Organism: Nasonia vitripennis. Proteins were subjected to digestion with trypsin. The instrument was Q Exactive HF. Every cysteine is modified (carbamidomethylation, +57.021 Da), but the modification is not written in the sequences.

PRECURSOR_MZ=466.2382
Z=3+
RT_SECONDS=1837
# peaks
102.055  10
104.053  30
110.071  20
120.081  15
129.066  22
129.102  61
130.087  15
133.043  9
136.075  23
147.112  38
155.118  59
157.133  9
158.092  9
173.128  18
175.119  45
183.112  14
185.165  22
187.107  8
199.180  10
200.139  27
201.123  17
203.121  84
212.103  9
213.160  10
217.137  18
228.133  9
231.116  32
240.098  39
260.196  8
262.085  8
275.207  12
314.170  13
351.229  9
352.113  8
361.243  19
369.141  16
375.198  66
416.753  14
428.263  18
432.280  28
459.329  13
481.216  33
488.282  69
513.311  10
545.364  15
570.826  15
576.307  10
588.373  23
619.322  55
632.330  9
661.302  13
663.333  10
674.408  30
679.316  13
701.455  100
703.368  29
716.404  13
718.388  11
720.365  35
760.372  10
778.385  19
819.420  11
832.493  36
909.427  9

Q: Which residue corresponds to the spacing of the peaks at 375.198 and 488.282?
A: It works out to 113.084, which fits leucine or isoleucine (L/I) (residue mass 113.084).

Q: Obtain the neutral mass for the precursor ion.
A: Neutral mass = 3 × (m/z − 1.00728) = 1395.693 Da.

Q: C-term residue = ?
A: Arginine, written R.

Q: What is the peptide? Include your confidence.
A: GNTHAPTVMIAER
Match confidence: 99%

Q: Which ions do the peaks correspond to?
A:
- 488.282: y4
- 375.198: y3
- 619.322: y5
- 175.119: y1
- 481.216: b5
- 104.053: Imm-M
- 110.071: Imm-H
- 778.385: b8
- 661.302: b7-H2O
- 679.316: b7
- 314.170: internal IAE
- 718.388: y6
- 102.055: Imm-E
- 760.372: b8-H2O
- 909.427: b9
- 158.092: y1-NH3
Apparently also in the isolation window: VMLEALKK, 2+, precursor 466.29. Ions: y1 147.112, b2 231.116, y2 275.207, y4 459.329, y5 588.373, y6 701.455, y7 832.493